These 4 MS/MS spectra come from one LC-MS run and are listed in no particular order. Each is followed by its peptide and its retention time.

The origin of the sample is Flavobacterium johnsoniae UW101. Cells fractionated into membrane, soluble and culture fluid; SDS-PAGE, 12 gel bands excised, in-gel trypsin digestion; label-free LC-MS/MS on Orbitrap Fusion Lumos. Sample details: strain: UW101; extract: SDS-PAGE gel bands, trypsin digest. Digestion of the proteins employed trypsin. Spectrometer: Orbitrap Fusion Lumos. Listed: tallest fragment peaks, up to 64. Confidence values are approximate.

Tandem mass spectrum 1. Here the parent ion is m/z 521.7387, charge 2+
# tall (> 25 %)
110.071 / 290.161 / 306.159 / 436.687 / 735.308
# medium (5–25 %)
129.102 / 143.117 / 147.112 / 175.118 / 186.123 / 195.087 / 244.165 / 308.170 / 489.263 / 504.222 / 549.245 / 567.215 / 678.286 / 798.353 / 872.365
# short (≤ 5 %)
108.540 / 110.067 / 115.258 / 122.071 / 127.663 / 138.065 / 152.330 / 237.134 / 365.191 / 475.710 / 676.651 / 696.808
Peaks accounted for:
- Imm-H, 110.071
- a2, 143.117
- y1, 175.118
- int HG, 195.087
- b3-H2O, 290.161
- y2, 306.159
- b3, 308.170
- b4, 365.191
- y7++, 436.687
- y4, 549.245
- y5, 678.286
- y6, 735.308
- y7, 872.365
Putative peptide: GLHGEQDMR 99%
RT: 19.7 min

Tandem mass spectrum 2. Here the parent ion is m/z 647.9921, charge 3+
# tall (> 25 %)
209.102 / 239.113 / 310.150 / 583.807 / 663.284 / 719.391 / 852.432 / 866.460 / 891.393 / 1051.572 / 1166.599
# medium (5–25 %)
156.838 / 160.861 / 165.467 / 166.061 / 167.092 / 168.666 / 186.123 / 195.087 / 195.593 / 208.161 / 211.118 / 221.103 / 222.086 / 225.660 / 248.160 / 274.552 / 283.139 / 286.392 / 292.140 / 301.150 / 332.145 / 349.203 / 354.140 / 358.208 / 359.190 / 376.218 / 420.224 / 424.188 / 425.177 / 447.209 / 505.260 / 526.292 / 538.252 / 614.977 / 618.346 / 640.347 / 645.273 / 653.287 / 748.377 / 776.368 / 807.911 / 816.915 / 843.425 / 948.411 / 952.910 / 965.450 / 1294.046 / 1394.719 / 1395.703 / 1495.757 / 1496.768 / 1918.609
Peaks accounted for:
- int GK, 186.123
- int HA, 209.102
- a2, 211.118
- b2-H2O, 221.103
- b2, 239.113
- y2, 248.160
- b3-H2O, 292.140
- int N[Deamidated]GK, 301.150
- b3, 310.150
- b6++, 332.145
- int HTD, 354.140
- y3-H2O, 358.208
- y3-NH3, 359.190
- y3, 376.218
- int AHTD, 425.177
- b4, 447.209
- y4, 505.260
- y9++, 526.292
- y10++, 583.807
- y5, 618.346
- y11++, 640.347
- b6-H2O, 645.273
- b6, 663.284
- y6, 719.391
- y13++, 748.377
- b7, 776.368
- y14-H2O++, 807.911
- y14++, 816.915
- y15-H2O++, 843.425
- y15++, 852.432
- y7, 866.460
- b8, 891.393
- b9, 948.411
- y9, 1051.572
- y10, 1166.599
- y12, 1394.719
- y13, 1495.757
- y13 isotope, 1496.768
Putative peptide: THAHTDIN[Deamidated]GKFTLEQTK 99%
RT: 25.4 min

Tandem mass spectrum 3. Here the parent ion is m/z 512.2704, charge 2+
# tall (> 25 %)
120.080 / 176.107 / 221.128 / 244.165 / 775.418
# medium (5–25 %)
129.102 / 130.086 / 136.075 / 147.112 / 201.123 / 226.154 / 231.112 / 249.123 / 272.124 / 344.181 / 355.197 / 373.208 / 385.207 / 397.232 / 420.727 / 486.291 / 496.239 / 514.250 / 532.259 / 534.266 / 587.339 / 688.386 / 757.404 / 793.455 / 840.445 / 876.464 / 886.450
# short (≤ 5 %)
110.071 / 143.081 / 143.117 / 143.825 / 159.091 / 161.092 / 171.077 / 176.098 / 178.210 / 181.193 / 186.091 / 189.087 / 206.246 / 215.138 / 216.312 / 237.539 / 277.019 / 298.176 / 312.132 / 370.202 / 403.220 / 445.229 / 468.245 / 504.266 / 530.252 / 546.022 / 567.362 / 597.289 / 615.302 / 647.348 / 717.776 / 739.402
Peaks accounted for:
- Imm-F, 120.080
- y1-H2O, 129.102
- y1-NH3, 130.086
- y1, 147.112
- int TS-CO, 161.092
- int TS-H2O, 171.077
- int TS, 189.087
- int TL, 215.138
- a2, 221.128
- y2-H2O, 226.154
- b2-H2O, 231.112
- y2, 244.165
- b2, 249.123
- int TLE, 344.181
- y3-H2O, 355.197
- y3, 373.208
- int STTL, 403.220
- int TTLE, 445.229
- y4, 486.291
- y5, 587.339
- y6, 688.386
- y7-H2O, 757.404
- y7, 775.418
- y8, 876.464
Putative peptide: FTSTTLEPK 99%
RT: 27.5 min

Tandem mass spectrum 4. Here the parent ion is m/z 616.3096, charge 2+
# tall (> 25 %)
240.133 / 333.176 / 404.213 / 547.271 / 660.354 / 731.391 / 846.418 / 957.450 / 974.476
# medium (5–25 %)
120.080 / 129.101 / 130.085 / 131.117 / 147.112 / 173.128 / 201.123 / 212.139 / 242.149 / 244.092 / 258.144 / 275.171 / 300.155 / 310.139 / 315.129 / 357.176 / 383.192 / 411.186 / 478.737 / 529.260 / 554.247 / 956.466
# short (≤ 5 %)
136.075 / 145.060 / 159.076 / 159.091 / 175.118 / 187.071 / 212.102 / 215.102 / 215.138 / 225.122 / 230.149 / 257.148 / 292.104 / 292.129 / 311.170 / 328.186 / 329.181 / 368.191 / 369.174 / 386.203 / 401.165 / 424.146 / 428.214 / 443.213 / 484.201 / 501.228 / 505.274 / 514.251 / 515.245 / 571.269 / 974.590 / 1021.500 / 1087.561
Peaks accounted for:
- y1-H2O, 129.101
- y1-NH3, 130.085
- b2, 145.060
- y1, 147.112
- int DA-CO, 159.076
- int SI-CO, 173.128
- int DA, 187.071
- int SI, 201.123
- int E[Methyl]A, 215.102
- a3, 230.149
- b3-H2O, 240.133
- int IQ, 242.149
- int QD, 244.092
- int IE[Methyl], 257.148
- b3, 258.144
- int DAI, 300.155
- int SIQ-H2O, 311.170
- int QDA, 315.129
- int AIE[Methyl], 328.186
- int SIQ, 329.181
- y3, 333.176
- int IQD, 357.176
- b4-H2O, 368.191
- b4-NH3, 369.174
- b4, 386.203
- int E[Methyl]AGE, 401.165
- y4, 404.213
- int IQDA, 428.214
- int DAIE[Methyl], 443.213
- y9-H2O++, 478.737
- b5-NH3, 484.201
- b5, 501.228
- y5-H2O, 529.260
- y5, 547.271
- y6, 660.354
- y7, 731.391
- y8, 846.418
- b10, 956.466
- y9-NH3, 957.450
- y9, 974.476
- y10, 1087.561
Putative peptide: GSIQDAIE[Methyl]AGEK 90%
RT: 33.6 min